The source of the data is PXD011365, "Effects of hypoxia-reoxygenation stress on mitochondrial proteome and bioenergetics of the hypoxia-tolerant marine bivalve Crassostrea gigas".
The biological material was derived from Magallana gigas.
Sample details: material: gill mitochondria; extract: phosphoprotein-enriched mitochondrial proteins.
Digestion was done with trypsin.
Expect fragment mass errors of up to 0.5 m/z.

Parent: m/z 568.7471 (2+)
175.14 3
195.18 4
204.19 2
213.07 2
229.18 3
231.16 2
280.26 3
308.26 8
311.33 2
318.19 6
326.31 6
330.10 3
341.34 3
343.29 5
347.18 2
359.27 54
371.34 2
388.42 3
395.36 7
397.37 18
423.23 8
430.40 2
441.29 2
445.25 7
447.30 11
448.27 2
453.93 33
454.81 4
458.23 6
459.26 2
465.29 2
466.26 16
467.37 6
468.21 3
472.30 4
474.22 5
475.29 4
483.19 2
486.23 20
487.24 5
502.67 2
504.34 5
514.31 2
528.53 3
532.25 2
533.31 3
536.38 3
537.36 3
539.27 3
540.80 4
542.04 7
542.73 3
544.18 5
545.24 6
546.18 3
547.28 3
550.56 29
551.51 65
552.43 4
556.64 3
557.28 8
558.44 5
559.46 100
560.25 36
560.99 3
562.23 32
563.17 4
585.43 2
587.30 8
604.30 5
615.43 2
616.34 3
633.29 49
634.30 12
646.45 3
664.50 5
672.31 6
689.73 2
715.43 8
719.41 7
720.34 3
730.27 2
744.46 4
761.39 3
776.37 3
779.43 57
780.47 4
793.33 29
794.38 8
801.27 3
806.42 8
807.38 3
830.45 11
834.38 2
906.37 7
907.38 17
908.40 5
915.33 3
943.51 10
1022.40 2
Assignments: {"204.19": "y2", "318.19": "y3", "447.30": "y4", "562.23": "y5", "633.29": "y6", "793.33": "y7", "397.37": "y7++", "906.37": "y8", "453.93": "y8++", "231.16": "b2", "545.24": "y5-NH3", "308.26": "y6-H2O++", "213.07": "b2-H2O", "326.31": "b3-H2O", "486.23": "b4-H2O", "557.28": "b5-H2O", "672.31": "b6-H2O", "801.27": "b7-H2O", "915.33": "b8-H2O", "559.46": "precursor-H2O++", "448.27": "y4 M+1", "487.24": "b4-H2O M+1", "563.17": "y5 M+1", "634.30": "y6 M+1", "794.38": "y7 M+1"}
Leading candidate: ETLC(+57.02)ADENGK (prob. 0.99)
Formula: C44H73N13O20S
Theoretical neutral mass: 1135.4816 Da
Error: -1.7 ppm
Cleavages seen: 7 of 9
From protein: Heat shock 70 kDa protein 12B (CGI_10005614, K1PZL9)
Observed mass: 1135.480 Da
Stretches of unproven order: E1-T2, G9-K10